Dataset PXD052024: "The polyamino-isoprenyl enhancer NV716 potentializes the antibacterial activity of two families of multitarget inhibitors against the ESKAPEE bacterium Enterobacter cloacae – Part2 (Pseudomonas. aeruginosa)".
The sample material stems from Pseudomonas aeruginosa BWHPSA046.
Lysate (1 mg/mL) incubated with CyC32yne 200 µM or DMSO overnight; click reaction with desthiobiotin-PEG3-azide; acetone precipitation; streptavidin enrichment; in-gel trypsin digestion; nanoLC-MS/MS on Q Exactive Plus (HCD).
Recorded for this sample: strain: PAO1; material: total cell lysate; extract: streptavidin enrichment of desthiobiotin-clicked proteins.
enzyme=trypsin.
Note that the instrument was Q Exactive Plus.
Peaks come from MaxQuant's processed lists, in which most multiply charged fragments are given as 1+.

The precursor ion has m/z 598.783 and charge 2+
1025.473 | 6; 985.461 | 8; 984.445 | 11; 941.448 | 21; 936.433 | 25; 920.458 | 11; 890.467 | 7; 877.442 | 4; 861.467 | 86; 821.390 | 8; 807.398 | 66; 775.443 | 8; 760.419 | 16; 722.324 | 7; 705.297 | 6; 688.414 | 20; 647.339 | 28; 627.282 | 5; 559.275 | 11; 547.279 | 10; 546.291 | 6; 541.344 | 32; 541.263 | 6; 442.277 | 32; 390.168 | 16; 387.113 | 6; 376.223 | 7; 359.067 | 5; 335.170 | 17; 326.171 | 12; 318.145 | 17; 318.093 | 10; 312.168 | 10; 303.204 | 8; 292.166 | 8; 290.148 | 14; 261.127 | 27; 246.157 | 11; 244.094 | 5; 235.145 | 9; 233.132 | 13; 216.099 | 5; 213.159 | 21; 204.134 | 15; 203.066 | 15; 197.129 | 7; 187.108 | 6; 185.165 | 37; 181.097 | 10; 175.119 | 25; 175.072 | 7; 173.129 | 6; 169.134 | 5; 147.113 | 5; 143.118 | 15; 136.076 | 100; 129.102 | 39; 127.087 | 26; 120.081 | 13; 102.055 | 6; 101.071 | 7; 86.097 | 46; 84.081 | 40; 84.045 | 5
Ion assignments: imm E-H2O at 84.045, imm L/I at 86.097, imm E at 102.055, imm Y at 136.076, y1 at 175.119, b2-CH4SO at 197.129, a2 at 233.132, y2 at 246.157, b2 at 261.127, b3-CH4SO at 326.171, b3 at 390.168, y5 at 547.279, y7 at 807.398, y8 at 936.433
Top candidate: M(+15.99)LEPYATEAR (prob. 98%)
Mods: oxidation on M1; Calculated mass: 1195.5543 Da; Share of listed intensity explained: 34%; Cleavages seen: 5 of 9; Neutral mass: 1195.551 Da